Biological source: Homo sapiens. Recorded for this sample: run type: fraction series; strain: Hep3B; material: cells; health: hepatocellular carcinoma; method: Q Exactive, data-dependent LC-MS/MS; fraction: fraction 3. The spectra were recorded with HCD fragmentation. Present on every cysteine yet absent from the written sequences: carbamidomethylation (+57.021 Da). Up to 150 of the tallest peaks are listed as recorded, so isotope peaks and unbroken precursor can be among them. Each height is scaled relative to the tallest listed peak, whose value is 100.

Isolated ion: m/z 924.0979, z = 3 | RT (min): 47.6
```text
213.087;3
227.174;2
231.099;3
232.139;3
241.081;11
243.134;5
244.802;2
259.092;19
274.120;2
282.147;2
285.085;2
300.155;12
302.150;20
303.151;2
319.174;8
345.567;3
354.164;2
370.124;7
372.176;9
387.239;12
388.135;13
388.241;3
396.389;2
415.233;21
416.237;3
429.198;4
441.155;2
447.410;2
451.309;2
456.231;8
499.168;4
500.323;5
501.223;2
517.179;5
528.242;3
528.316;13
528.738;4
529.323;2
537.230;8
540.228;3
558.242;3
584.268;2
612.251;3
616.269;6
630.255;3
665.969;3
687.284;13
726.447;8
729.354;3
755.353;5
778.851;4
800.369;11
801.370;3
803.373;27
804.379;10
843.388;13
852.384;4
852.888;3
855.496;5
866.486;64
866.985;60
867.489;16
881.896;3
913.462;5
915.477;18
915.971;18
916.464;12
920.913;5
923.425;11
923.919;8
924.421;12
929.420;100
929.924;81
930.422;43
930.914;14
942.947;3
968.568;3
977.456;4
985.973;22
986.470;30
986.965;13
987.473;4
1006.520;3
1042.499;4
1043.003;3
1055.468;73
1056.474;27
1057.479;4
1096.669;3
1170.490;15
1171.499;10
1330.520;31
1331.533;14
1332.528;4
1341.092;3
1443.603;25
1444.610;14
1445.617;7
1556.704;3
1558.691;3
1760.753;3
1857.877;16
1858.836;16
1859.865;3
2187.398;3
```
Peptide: GIEEEEILPGFILCDPN(+0.98)NLCHSGR 0.98
Molecular formula: C118H184N32O41S2
Error: -0.7 ppm
Bonds covered: 19 of 23
Species: Homo sapiens
Neutral mass: 2769.272 Da
Order taken from the database: G1-E3, P16-N17, G23-R24
Marked peaks:
mz,ion
929.420,y16^2
929.924,y16^2 M+1
1055.468,y9
930.422,y16^2 M+2
1330.520,y11
986.470,y17^2 M+1
1056.474,y9 M+1
1443.603,y12
985.973,y17^2
415.233,internal LPGF
302.150,y3-NH3
259.092,internal EE
1170.490,y10
1444.610,y12 M+1
1331.533,y11 M+1
687.284,b6
986.965,y17^2 M+2
388.135,internal EEE
843.388,y7
528.316,internal PGFIL
300.155,b3
800.369,b7
241.081,internal EE-H2O
1171.499,y10 M+1
372.176,internal IEE
319.174,y3
456.231,y4
1445.617,y12 M+2
370.124,internal EEE-H2O
616.269,y5
243.134,internal IE
517.179,internal EEEE
920.913,y16-NH3^2
913.462,b8
1057.479,y9 M+2
528.738,y9^2 M+1
1332.528,y11 M+2
429.198,b4
1042.499,y18^2
977.456,y17-NH3^2
987.473,y17^2 M+3
852.384,y14^2
778.851,y13^2
232.139,y2
1760.753,y15
528.242,y9^2
852.888,y14^2 M+1
1043.003,y18^2 M+1
231.099,internal EE-CO
1556.704,y13
540.228,b5-H2O
416.237,internal LPGF M+1
213.087,internal DP
558.242,b5
801.370,b7 M+1
729.354,y6
282.147,b3-H2O
529.323,internal PGFIL M+1
303.151,y3-NH3 M+1
354.164,internal IEE-H2O
227.174,internal IL
274.120,internal LC